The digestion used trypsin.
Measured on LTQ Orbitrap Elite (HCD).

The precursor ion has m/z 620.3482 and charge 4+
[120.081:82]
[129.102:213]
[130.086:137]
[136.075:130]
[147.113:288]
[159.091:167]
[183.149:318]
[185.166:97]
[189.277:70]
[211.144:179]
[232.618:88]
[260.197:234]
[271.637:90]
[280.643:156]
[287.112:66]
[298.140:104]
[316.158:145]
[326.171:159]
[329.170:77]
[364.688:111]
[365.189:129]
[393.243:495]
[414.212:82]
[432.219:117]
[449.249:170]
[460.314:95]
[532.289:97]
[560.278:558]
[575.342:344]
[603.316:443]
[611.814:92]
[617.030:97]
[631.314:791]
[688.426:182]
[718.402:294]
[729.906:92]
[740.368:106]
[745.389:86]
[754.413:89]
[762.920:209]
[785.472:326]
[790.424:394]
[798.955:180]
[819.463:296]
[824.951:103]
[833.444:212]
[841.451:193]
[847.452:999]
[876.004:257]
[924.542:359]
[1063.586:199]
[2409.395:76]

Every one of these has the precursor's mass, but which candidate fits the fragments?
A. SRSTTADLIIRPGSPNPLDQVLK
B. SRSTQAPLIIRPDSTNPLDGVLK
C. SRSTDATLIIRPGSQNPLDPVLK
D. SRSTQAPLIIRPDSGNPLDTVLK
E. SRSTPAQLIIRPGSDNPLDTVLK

Pick D, SRSTQAPLIIRPDSGNPLDTVLK.

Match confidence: 0.99
Peak labels: b16++ 847.452 | b6 631.314 | b5 560.278 | y7++ 393.243 | a6 603.316 | b15++ 790.424 | y17++ 924.542 | y5 575.342 | y7 785.472 | internal-PL-CO 183.149 | y15++ 819.463 | b13++ 718.402 | y1 147.113 | y16++ 876.004 | y2 260.197 | y1-H2O 129.102 | y14++ 762.920 | b8 841.451 | y6 688.426 | internal-PL 211.144 | internal-PLD 326.171 | b5++ 280.643 | b6++ 316.158 | y1-NH3 130.086 | b4 432.219 | b7++ 364.688 | y4 460.314 | b5-H2O++ 271.637 | y14-NH3++ 754.413 | b4-H2O 414.212